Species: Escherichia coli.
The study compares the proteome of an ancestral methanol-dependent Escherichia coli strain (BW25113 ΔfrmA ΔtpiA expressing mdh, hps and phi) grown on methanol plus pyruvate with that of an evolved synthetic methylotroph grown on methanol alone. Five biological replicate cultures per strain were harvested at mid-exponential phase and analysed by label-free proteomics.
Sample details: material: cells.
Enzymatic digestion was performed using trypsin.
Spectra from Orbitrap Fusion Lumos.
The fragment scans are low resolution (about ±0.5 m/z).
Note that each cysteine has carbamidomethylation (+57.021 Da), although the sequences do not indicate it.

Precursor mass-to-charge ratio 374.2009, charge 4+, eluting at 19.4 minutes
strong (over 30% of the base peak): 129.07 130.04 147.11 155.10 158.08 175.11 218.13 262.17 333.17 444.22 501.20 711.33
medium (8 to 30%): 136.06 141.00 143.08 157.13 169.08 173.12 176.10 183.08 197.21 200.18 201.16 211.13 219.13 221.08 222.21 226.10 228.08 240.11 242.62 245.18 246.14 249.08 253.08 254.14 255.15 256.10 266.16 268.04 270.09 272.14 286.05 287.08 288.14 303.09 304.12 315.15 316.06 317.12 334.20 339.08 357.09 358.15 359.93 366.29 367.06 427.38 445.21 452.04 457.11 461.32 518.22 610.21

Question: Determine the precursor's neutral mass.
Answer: 1492.774 Da; that is (m/z − 1.00728) times 4.

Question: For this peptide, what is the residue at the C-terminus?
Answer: The residue is arginine (R).

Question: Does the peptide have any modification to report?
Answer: No.

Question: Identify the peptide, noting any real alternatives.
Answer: LNDHKPASIGQASR (very strong, 99%)

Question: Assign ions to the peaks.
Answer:
y1-18	157.13
y1	175.11
a2	200.18
b2	228.08
y2	262.17
a3 or y3-18	315.15
y3	333.17
y7^2	359.93
y4	461.32
y5	518.22

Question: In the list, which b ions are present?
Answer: b2.